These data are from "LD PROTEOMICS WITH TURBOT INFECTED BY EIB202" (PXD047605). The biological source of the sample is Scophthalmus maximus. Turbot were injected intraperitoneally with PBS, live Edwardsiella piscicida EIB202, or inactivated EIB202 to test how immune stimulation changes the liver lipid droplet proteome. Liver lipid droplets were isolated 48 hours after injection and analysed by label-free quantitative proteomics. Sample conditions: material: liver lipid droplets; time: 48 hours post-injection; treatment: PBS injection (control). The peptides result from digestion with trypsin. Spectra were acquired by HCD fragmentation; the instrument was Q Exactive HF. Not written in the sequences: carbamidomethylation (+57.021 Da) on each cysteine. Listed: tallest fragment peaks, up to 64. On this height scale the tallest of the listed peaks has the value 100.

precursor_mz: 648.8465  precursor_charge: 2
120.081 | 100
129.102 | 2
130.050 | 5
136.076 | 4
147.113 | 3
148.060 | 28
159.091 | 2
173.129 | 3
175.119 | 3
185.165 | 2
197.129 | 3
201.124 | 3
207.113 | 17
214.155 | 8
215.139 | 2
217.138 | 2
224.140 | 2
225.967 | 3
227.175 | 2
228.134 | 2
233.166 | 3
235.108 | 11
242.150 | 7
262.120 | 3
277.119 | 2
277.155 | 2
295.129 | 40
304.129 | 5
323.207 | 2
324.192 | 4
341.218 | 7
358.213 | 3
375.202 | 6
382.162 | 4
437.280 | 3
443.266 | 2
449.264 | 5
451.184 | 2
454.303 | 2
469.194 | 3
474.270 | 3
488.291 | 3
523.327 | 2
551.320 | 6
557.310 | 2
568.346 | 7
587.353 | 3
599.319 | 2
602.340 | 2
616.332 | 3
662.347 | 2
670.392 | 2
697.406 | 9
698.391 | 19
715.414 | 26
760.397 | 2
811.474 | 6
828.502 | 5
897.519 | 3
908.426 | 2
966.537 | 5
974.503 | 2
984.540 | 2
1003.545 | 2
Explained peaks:
ion	m/z
y1 +E	148.060
y2 +F	295.129
y3 +S	382.162
y4 +S	469.194
b2 +QI	242.150
b3 +V	341.218
b4 +L	454.303
b5 +N	568.346
b6 +F	715.414
b7 +L	828.502
y1-H2O	130.050
y2-H2O	277.119
y4-H2O	451.184
b2-H2O	224.140
b3-H2O	323.207
b3-NH3	324.192
b4-NH3	437.280
b5-NH3	551.320
b6-H2O	697.406
b6-NH3	698.391
b7-NH3	811.474
b8-H2O	897.519
a2	214.155
int. LS-CO	173.129
int. LS	201.124
int. SF-CO	207.113
int. LN	228.134
int. SF	235.108
int. NF	262.120
int. LNF	375.202
int. VLNF	474.270
int. LNFL	488.291
immonium F	120.081
Peptide: QIVLNFLSSFE
Confidence in the match: 0.99
Modifications: none
Chemical formula: C61H93N13O18
Calculated mass: 1295.6762 Da
Matched intensity: 80%
Neutral mass: 1295.678 Da
Residues whose order the peaks leave open: Q1-I2